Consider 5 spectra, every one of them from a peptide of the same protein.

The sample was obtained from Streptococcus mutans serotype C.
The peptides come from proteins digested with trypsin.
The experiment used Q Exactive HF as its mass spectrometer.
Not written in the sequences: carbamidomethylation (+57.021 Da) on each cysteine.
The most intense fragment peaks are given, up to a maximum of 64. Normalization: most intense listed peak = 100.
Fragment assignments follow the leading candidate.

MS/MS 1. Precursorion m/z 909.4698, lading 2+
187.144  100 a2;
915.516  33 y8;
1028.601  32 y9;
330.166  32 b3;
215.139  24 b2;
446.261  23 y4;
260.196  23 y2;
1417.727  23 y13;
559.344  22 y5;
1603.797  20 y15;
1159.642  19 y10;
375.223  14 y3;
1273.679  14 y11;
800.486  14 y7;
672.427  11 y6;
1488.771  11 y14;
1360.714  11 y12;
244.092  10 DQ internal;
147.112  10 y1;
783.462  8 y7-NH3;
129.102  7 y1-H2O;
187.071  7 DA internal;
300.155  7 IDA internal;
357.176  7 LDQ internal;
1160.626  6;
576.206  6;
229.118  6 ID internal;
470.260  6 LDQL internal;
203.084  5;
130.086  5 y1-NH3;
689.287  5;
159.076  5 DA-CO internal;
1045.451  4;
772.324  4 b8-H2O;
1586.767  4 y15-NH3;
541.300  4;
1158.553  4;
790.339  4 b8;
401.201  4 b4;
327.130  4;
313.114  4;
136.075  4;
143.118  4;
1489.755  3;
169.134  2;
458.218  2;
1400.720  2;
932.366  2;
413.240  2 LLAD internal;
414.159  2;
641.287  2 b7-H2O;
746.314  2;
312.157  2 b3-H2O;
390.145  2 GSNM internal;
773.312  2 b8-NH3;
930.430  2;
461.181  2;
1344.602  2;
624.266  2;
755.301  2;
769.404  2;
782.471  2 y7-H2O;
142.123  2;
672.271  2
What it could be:
1. TIDAGSNMLDQLLADLK: high, 99%

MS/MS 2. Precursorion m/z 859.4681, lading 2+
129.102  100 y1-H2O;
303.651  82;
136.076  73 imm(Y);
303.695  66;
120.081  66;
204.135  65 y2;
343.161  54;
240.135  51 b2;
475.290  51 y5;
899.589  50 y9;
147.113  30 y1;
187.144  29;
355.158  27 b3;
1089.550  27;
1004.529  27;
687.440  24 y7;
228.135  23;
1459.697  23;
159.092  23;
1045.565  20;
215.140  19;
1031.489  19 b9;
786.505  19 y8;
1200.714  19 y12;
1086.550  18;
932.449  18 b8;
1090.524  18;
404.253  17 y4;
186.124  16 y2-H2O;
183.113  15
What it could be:
1. [-17.0265]-QKDYSDVLVLVASIGK: high, 99%

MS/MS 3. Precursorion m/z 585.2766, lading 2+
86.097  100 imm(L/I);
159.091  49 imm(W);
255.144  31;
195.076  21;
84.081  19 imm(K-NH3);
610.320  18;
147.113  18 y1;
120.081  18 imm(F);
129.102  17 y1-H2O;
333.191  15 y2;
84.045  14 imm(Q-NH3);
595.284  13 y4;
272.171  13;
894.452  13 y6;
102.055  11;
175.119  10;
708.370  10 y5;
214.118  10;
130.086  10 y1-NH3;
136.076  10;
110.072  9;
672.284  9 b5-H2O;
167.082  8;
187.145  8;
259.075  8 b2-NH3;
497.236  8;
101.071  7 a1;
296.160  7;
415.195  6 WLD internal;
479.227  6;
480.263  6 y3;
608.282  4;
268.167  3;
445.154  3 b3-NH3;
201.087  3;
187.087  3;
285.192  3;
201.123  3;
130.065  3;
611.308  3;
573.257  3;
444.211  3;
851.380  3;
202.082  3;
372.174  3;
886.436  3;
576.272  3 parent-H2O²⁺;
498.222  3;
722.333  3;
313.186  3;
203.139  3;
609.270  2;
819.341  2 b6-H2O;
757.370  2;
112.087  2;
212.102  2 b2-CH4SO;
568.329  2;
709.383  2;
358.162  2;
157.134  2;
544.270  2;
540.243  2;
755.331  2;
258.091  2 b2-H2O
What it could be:
1. QM[+15.9949]WLDFWK: high, 99%

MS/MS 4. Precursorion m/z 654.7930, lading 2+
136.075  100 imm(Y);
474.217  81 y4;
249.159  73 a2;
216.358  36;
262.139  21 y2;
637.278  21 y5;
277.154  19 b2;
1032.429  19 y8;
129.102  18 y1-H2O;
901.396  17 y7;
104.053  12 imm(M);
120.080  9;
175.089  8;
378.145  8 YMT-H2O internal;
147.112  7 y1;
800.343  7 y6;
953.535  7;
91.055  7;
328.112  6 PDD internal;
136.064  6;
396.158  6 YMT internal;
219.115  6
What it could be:
1. LYMTYYPDDK: high, 99%

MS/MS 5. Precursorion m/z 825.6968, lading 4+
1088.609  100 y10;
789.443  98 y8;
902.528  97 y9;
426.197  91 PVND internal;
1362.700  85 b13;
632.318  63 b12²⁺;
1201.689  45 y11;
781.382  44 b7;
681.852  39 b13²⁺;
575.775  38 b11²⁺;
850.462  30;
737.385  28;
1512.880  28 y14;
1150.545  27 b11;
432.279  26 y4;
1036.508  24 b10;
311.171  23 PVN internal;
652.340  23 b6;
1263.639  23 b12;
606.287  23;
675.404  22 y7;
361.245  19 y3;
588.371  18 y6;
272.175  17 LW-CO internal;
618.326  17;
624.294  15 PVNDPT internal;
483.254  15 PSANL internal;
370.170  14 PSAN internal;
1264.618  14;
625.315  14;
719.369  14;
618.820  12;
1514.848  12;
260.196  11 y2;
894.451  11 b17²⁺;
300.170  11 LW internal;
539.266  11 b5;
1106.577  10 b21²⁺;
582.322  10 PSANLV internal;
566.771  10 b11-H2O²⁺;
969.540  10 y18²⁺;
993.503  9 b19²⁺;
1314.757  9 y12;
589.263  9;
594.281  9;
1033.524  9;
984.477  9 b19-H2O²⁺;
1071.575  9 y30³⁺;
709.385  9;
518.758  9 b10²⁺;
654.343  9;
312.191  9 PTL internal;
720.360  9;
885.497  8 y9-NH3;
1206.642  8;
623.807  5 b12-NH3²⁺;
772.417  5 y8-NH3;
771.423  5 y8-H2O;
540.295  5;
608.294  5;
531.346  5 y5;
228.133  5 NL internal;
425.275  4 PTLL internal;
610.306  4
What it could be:
1. SKDHAIEPSANLVPVNDPTLLWINSGVATLK: high, 99%

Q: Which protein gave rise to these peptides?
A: Alanine--tRNA ligase (alaS, Q8CWY0).

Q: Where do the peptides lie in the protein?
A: QMWLDFWK (11-18), SKDHAIEPSANLVPVNDPTLLWINSGVATLK (19-49), LYMTYYPDDK (125-134), TIDAGSNMLDQLLADLK (366-382), QKDYSDVLVLVASIGK (799-814).

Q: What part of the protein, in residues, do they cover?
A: covered=82; length=872 residues; coverage=9%